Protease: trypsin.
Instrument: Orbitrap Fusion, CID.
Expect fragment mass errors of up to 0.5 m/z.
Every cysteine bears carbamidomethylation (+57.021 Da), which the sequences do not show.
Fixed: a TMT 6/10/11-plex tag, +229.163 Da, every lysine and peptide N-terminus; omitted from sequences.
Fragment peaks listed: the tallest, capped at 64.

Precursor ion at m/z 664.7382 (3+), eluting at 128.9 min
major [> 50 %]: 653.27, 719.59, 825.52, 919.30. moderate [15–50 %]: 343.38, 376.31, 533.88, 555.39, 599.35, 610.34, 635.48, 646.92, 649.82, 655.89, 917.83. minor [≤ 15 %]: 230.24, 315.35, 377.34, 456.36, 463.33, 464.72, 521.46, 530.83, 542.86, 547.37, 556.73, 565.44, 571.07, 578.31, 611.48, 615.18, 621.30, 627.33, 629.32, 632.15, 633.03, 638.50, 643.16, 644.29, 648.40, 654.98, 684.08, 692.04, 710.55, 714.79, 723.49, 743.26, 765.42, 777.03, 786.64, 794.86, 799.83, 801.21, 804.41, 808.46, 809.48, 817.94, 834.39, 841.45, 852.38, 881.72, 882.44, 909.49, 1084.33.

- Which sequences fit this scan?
  LPDEKVELFSK (firm)

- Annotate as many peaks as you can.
  y1 (376.31); y2 (463.33); y3 (610.34); y4 (723.49); y5 (852.38); y7²⁺ (654.98); y8²⁺ (719.59); y9²⁺ (777.03); y10²⁺ (825.52); b1 (343.38); b3 (555.39); b5²⁺ (521.46); b6²⁺ (571.07); b7²⁺ (635.48); b8²⁺ (692.04); b9²⁺ (765.42); y8-H2O²⁺ (710.55); a1 (315.35); y1 iso1 (377.34); y3 iso1 (611.48)

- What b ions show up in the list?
  b1, b3, b5, b6, b7, b8 and b9.

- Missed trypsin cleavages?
  1, located after K5.